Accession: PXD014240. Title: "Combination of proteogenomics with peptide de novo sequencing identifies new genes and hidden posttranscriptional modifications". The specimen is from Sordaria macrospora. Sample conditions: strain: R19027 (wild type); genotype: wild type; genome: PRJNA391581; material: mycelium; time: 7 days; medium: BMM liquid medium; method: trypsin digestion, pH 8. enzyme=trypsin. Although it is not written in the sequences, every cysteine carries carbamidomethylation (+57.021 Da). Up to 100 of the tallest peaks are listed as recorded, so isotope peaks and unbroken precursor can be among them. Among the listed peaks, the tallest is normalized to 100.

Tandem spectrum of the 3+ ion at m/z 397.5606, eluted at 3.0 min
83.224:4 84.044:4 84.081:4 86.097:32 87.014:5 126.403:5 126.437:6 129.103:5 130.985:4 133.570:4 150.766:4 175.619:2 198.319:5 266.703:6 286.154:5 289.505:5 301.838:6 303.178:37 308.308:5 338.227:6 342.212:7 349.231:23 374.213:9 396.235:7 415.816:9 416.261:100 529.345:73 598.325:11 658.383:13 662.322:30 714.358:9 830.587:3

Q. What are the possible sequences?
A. RKM[Oxidation]TEIIQR
How sure: very high, 98%
Lower-ranked matches: none

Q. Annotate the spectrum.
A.
* 84.044 = E-H2O immonium
* 84.081 = K-NH3 immonium
* 86.097 = L/I immonium
* 286.154 = y2-NH3
* 303.178 = y2
* 416.261 = y3
* 529.345 = y4
* 658.383 = y5
* 662.322 = b5